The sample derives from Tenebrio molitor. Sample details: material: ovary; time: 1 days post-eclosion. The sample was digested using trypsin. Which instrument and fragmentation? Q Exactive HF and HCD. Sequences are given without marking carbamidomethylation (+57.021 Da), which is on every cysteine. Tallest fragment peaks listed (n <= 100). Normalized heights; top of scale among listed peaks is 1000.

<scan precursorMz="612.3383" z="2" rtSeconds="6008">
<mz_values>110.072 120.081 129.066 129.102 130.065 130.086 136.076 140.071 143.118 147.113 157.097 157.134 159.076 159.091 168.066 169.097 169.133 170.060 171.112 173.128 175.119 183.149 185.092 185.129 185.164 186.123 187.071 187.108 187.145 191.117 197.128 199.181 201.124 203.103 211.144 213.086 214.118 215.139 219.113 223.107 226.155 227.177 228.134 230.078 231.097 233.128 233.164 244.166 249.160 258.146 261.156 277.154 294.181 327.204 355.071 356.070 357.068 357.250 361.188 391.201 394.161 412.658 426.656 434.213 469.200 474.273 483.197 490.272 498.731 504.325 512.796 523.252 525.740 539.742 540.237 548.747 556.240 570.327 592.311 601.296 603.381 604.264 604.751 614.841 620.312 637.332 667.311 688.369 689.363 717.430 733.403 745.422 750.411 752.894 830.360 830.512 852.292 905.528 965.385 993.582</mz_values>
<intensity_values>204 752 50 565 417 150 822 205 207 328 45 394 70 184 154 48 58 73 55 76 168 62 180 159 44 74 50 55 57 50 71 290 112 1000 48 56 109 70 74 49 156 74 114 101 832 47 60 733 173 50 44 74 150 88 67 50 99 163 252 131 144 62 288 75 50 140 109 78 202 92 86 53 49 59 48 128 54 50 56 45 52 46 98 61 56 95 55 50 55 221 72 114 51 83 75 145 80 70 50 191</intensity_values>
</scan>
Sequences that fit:
- TEYLNVFLPK, probability 99%
Formula: C59H90N12O16
Monoisotopic mass: 1222.6598 Da
Bond coverage: 7 of 9
Protein: Serpin domain-containing protein (GEV33_003926, A0A8J6HQF2)
Location: 670-679
Observed mass: 1222.662 Da
Marked peaks:
- 147.113: y1
- 244.166: y2
- 357.250: y3
- 603.381: y5
- 717.430: y6
- 830.512: y7
- 993.582: y8
- 231.097: b2
- 394.161: b3
- 129.102: y1-H2O
- 130.086: y1-NH3
- 226.155: y2-H2O
- 213.086: b2-H2O
- 604.264: b5-NH3
- 203.103: a2
- 327.204: int. LNV
- 361.188: int. NVF
- 391.201: int. YLN
- 474.273: int. LNVF
- 120.081: imm. F
- 136.076: imm. Y